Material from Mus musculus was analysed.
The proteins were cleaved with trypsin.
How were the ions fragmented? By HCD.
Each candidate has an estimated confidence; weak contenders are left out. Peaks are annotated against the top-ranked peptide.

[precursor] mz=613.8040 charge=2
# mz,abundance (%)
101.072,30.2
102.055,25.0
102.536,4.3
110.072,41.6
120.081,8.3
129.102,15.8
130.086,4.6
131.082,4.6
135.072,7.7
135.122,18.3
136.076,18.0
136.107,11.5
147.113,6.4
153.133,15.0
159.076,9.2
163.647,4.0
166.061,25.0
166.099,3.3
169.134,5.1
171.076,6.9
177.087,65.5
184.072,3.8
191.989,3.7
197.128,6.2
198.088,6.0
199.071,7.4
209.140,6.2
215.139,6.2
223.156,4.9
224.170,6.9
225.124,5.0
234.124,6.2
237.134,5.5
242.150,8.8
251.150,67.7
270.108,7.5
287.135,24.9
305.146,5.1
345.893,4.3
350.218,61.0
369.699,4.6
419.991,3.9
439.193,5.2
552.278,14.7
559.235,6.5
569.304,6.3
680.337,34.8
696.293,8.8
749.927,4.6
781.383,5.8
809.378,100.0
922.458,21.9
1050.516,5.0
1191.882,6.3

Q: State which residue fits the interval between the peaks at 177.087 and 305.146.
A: The gap equals 128.059 and corresponds to glutamine (Q), which has a residue mass of 128.059.

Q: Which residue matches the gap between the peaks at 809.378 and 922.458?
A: That is a gap of 113.080, so it matches leucine or isoleucine (L/I) (residue mass 113.084).

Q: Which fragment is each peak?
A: 177.087 (y2 +SA); 305.146 (y3 +Q); 251.150 (b2 +IH); 350.218 (b3 +V); 552.278 (b5 +SD); 680.337 (b6 +Q); 809.378 (b7 +E); 922.458 (b8 +L); 1050.516 (b9 +Q); 159.076 (y2-H2O); 287.135 (y3-H2O); 223.156 (a2); 781.383 (a7); 209.140 (internal HV-CO); 237.134 (internal HV); 242.150 (internal LQ); 439.193 (internal HVSD); 101.072 (imm(Q)); 102.055 (imm(E)); 110.072 (imm(H))

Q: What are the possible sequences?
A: IHVSDQELQSA, probability 0.99

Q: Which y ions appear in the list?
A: y2 and y3.

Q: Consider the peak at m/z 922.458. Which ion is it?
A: Assignment for m/z 922.458: b8, i.e. the first 8 residues (IHVSDQEL), charge 1+.